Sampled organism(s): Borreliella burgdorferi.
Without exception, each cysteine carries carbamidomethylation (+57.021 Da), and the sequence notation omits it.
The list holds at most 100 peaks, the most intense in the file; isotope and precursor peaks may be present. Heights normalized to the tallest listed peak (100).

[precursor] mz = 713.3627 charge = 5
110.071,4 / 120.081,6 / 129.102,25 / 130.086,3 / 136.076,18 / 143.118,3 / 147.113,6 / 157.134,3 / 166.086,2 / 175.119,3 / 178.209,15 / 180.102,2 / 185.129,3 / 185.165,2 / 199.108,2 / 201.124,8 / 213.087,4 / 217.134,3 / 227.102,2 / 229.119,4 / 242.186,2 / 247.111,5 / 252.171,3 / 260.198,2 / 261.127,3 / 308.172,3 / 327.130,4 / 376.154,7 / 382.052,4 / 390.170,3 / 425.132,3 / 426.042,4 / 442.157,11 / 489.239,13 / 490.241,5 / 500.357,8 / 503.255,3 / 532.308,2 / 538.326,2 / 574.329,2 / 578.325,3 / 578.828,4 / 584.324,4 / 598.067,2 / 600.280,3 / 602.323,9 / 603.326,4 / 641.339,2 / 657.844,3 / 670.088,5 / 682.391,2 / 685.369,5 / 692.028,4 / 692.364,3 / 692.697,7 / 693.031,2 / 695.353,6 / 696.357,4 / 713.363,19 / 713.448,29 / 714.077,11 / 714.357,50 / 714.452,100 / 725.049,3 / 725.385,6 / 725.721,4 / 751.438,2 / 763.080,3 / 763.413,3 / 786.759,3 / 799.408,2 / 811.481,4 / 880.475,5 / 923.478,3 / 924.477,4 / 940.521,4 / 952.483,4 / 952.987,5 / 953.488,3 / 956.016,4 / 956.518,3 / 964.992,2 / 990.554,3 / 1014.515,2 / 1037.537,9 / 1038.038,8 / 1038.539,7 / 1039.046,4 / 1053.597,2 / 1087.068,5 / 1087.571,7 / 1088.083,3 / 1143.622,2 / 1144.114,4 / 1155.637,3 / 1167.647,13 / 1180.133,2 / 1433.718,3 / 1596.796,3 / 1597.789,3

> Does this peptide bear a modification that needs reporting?
Yes (oxidation on M2).

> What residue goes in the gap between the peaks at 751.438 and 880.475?
Gap: 129.037 | Match: glutamate (E) | Residue mass: 129.043

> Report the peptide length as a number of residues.
30 amino acid residues.

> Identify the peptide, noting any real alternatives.
1) VM[+15.9949]ELIPDNDYALVGIGHLYYDFKEYKEALK - confident, 99%

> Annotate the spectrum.
y(1)-H2O 129.102, prec^5 713.363, imm Y 136.076, b(4) 489.239, internal YYD 442.157, y(17)^2 1037.537, b(5) 602.323, y(17)^2 iso1 1038.038, b(3) 376.154, y(17)^2 iso2 1038.539, y(18)^2 iso1 1087.571, y(17)^3 iso2 692.697, imm F 120.081, y(18)^3 iso1 725.385, y(1) 147.113, b(4) iso1 490.241, y(7) 880.475, y(18)^2 1087.068, y(15)^2 iso1 952.987, b(2) 247.111, y(19)^2 iso1 1144.114, imm H 110.071, y(17)^2 iso3 1039.046, y(15)^2 952.483, y(18)^3 iso2 725.721, b(5) iso1 603.326, y(17)^3 692.028, internal PDN 327.130, y(18)^2 iso2 1088.083, y(12) 1596.796, internal M[+15.9949]EL 390.170, y(9) 1155.637, y(17)^3 iso1 692.364, internal IGH 308.172, internal M[+15.9949]ELI 503.255, y(15)^2 iso2 953.488, y(1)-NH3 130.086, y(12) iso1 1597.789, y(11) 1433.718, y(8)-H2O 990.554, y(18)^3 725.049, y(9)^2 578.325, y(17)^3 iso3 693.031, y(6) 751.438, y(19)^2 1143.622, a(5) 574.329, y(2) 260.198, y(2)-H2O 242.186, b(5)-CH4SO 538.326

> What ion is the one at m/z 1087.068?
The ion y(18)^2 gives the peak at m/z 1087.068; it corresponds to the last 18 residues (VGIGHLYYDFKEYKEALK), charge 2+.